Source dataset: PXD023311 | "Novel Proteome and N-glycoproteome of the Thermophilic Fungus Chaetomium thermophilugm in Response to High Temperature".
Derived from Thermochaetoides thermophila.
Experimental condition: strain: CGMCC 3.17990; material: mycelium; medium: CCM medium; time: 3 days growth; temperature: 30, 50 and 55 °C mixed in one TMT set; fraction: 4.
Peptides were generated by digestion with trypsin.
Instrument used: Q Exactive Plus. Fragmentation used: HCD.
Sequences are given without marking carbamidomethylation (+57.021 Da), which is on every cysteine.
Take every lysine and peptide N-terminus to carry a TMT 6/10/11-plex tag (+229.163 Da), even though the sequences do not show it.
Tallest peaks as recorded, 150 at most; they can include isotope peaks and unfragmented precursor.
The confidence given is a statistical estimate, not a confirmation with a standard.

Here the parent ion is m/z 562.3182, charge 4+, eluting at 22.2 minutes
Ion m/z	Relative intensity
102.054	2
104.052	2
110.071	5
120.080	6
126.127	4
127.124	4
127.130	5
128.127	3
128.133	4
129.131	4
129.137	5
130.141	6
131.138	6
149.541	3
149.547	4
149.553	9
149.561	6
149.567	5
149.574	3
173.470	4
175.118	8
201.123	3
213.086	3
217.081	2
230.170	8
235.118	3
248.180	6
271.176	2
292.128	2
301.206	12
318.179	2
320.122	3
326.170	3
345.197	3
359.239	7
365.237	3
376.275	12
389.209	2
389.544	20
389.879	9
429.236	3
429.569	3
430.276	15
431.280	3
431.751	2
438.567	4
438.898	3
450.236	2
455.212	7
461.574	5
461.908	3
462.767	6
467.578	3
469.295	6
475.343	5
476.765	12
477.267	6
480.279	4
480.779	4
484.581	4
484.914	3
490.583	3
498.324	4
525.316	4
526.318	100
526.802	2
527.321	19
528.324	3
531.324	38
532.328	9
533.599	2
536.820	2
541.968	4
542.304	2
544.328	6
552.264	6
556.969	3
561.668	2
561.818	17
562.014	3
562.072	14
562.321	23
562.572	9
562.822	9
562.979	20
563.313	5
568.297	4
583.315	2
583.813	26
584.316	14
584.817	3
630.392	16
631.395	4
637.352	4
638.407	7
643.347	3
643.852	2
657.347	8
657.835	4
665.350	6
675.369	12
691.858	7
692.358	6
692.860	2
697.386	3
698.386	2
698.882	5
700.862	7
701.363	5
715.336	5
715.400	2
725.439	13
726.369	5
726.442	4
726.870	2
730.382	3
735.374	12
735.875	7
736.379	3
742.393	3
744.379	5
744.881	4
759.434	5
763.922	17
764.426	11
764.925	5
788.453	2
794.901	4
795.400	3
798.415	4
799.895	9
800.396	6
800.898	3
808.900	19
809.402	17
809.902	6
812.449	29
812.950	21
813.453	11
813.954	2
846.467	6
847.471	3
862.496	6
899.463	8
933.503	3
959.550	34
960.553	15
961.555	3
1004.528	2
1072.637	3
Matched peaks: 102.054 Imm-E, 110.071 Imm-H, 126.127 reporter ion, 127.124 reporter ion, 127.130 reporter ion, 128.127 reporter ion, 128.133 reporter ion, 129.131 reporter ion, 129.137 reporter ion, 130.141 reporter ion, 131.138 reporter ion, 230.170 intact tag, 301.206 b1, 326.170 internal PDL, 376.275 y1, 431.751 y5(2+), 455.212 internal PDLE, 469.295 b3, 475.343 y2, 480.279 y6(2+), 480.779 y6(2+)+i, 498.324 a4, 526.318 b4, 527.321 b4+i, 528.324 b4+2i, 536.820 y7(2+), 541.968 y12(3+), 542.304 y12(3+)+i, 552.264 internal PPDLE, 562.321 parent(4+), 562.572 parent(4+)+i, 562.822 parent(4+)+2i, 568.297 internal PDLEL, 638.407 y3, 665.350 internal PPDLEL, 715.400 y10(2+), 725.439 y4, 726.442 y4+i, 763.922 y11(2+), 764.426 y11(2+)+i, 764.925 y11(2+)+2i, 812.449 y12(2+), 812.950 y12(2+)+i, 813.453 y12(2+)+2i, 813.954 y12(2+)+3i, 862.496 y5, 959.550 y6, 960.553 y6+i, 961.555 y6+2i, 1072.637 y7
Proposed peptide: APAGPPPDLELPHSYVK
ID confidence: 99%
Competing matches: -
Mods: only the fixed ones
Molecular formula: C99[13C]8H166N22[15N]2O28
Calculated mass: 2245.2512 Da
Cleavages seen: 13 of 16
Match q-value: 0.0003
Protein's organism: Chaetomium thermophilum
Measured neutral mass: 2245.244 Da